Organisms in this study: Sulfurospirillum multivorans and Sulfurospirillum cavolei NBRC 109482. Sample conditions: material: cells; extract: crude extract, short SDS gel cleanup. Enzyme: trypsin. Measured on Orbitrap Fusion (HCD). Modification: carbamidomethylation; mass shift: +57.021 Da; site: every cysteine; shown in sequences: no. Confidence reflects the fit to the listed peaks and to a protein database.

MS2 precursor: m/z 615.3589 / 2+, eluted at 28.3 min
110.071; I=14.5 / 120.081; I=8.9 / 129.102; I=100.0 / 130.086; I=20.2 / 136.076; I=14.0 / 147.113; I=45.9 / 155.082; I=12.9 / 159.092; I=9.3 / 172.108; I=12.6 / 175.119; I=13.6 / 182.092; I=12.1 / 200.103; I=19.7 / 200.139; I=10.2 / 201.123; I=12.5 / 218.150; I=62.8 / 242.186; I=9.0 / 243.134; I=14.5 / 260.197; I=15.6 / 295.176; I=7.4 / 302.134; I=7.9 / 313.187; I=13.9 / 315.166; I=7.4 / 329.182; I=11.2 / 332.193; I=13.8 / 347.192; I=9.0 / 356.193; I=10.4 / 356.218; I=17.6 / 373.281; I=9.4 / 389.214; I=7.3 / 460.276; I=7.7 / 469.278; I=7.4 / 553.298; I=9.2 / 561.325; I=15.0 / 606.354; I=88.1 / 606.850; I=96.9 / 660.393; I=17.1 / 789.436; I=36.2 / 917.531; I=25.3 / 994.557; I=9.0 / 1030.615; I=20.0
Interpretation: QALKEVTLEAK [very high]
Monoisotopic mass: 1228.7027 Da; Mass error: +0.4 ppm; Cleavages seen: 9 of 10; Protein: Lipid A export ATP-binding/permease protein (SMUL_1473, A0AA86ANK7); Protein positions: 350-360; Neutral mass: 1228.703 Da
Annotated peaks: 129.102 = y1-18 | 606.850 = precursor-17^2+ | 606.354 = precursor-18^2+ | 218.150 = y2 | 147.113 = y1 | 789.436 = y7 | 917.531 = y8 | 130.086 = y1-17 | 1030.615 = y9 | 200.103 = b2 | 660.393 = y6 | 561.325 = y5 | 243.134 = int. LE | 313.187 = b3 | 172.108 = a2 | 201.123 = y2-17 | 182.092 = b2-18 | 329.182 = y3-18 | 200.139 = y2-18 | 553.298 = b5-17 | 242.186 = int. LK | 994.557 = b9-18 | 347.192 = y3 | 460.276 = y4 | 295.176 = b3-18